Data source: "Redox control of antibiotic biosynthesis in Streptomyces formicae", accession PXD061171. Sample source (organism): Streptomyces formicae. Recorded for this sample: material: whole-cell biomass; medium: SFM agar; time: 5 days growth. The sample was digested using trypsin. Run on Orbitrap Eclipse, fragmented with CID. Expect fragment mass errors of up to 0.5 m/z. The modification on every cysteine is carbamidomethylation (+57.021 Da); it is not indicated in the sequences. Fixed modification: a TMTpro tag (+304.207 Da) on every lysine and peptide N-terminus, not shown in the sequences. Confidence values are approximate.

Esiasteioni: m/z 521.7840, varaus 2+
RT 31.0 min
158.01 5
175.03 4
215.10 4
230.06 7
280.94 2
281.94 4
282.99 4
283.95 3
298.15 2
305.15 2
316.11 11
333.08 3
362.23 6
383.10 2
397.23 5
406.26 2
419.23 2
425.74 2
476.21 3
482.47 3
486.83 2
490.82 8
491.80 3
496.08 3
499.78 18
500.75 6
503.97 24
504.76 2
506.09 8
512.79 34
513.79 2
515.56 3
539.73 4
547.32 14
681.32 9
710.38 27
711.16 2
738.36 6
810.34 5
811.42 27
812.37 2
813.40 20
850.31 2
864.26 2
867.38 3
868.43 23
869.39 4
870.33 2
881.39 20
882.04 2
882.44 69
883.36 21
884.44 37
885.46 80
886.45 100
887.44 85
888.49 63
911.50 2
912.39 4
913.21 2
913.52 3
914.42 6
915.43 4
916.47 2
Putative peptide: GGGAYTGR (99%)
Modified residues: only the fixed ones; Cleavages seen: 7 of 7; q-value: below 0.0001; Source protein: Histidinol-phosphatase (KY5_5334c, A0A291QFG9); Taxon: Streptomyces formicae; Measured neutral mass: 1041.553 Da
Marked peaks: 175.03 y1, 681.32 y7, 362.23 b1, 419.23 b2, 476.21 b3, 547.32 b4, 710.38 b5, 811.42 b6, 868.43 b7, 215.10 y2-17, 316.11 y3-17, 512.79 precursor-18(2+), 812.37 b6 isotope, 869.39 b7 isotope